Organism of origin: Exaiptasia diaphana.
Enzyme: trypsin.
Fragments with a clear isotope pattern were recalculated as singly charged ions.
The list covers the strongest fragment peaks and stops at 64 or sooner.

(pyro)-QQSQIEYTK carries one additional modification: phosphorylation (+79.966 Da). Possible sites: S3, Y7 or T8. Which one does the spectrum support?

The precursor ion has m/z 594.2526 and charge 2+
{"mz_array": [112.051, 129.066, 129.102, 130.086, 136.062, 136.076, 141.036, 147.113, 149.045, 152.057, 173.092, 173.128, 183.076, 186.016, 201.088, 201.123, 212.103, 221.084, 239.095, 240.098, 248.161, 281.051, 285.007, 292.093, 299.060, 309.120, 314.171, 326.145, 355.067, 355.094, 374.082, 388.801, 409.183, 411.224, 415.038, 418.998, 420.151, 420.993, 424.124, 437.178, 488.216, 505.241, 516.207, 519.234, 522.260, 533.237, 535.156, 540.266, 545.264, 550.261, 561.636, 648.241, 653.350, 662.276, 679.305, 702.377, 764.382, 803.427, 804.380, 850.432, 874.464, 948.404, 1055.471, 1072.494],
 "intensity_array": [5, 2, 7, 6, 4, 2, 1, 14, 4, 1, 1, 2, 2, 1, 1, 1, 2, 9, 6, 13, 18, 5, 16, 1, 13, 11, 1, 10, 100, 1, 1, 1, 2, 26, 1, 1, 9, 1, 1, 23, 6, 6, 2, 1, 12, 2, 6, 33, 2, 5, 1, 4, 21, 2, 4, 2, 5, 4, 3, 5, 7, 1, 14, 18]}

Assigned site S3: (pyro)-QQS(ph)QIEYTK. y3 at 411.224, y4 at 540.266 and y5 at 653.350: consistent with S3, not with Y7. S3 fits y3 at 411.224, y4 at 540.266 and y5 at 653.350; the alternative, T8, fails to.

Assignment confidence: almost certain, 99%
Assigned peaks: y1 147.113, y2 248.161, y3 411.224, y4 540.266, y5 653.350, y7 948.404, b2 240.098, b4 535.156, b5 648.241, y1-H2O 129.102, y1-NH3 130.086, y4-H2O 522.260, y6-NH3 764.382, y7-H3PO4 850.432, b3-H3PO4 309.120, b4-H3PO4 437.178, b5-H3PO4 550.261, b6-H3PO4 679.305, a2 212.103, p-H3PO4++ 545.264, int(QS(ph)Q) 424.124, imm(Y) 136.076